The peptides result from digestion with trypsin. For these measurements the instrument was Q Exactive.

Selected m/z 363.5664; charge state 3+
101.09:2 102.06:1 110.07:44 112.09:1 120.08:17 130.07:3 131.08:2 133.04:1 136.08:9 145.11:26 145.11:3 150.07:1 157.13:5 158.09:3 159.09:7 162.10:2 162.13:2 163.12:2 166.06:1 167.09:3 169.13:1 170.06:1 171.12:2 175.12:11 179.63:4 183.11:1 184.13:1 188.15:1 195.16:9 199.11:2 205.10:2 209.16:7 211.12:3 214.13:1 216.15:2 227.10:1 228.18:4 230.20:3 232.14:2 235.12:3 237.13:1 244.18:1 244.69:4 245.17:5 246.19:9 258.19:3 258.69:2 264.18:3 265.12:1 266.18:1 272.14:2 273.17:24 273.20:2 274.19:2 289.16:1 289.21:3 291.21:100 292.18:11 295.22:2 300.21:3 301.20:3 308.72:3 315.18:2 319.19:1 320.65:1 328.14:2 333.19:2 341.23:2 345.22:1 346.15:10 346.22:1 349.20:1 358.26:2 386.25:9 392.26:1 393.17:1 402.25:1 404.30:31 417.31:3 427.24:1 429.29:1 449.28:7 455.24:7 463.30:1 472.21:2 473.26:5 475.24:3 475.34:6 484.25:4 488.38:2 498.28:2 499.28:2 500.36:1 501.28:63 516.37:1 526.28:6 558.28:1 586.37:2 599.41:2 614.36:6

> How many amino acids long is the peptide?
Residues: 7.

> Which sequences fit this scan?
(itraq4)-QIDLAIK(itraq4)
Match confidence: fairly high
Other contenders: none

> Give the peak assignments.
291.21 = y1, 404.30 = y2, 475.34 = y3, 273.17 = b1, 386.25 = b2, 501.28 = b3, 614.36 = b4, 273.20 = y1-18, 274.19 = y1-17, 484.25 = b3-17, 245.17 = a1, 358.26 = a2, 586.37 = a4, 145.11 = tag ion

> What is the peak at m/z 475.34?
Identity of m/z 475.34: y3 - the last 3 residues (AIK), charge 1+.